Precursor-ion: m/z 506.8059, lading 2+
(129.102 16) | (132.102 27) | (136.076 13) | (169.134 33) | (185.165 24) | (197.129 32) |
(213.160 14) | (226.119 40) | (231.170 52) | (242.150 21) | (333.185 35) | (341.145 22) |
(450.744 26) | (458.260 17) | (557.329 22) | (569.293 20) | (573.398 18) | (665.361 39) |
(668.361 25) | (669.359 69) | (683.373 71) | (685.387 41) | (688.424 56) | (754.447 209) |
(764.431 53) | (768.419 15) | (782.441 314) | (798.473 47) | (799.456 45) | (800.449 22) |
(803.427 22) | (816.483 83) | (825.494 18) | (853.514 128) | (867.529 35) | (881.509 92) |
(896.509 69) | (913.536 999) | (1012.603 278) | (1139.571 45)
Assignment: VPQDTKLVL, probability 0.99
Mods: none | Chemical formula: C46H81N11O14 | Error: +0.8 ppm | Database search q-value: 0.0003 | Protein: Elongator complex protein 1 (ELP1, O95163) | Taxon: Homo sapiens | Residues whose order the peaks leave open: T5-K6
Annotation: 132.10 y1; 231.17 y2; 573.40 y5; 688.42 y6; 816.48 y7; 913.54 y8; 197.13 b2; 669.36 b6; 782.44 b7; 881.51 b8; 213.16 y2-H2O; 798.47 y7-H2O; 799.46 y7-NH3; 896.51 y8-NH3; 764.43 b7-H2O; 169.13 a2; 754.45 a7; 853.51 a8; 1012.60 precursor; 226.12 int PQ; 341.15 int PQD; 458.26 int DTKL; 683.37 int PQDTKL

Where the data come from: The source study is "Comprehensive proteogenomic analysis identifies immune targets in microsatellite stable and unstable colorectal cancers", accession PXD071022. The specimen is from Homo sapiens. Sample details: material: primary tumor tissue (rectum); clinical group: rectum adenocarcinoma; extract: HLA class I peptides (W6/32 immunoprecipitation). Undigested sample; no protease applied. Instrument: Orbitrap Ascend.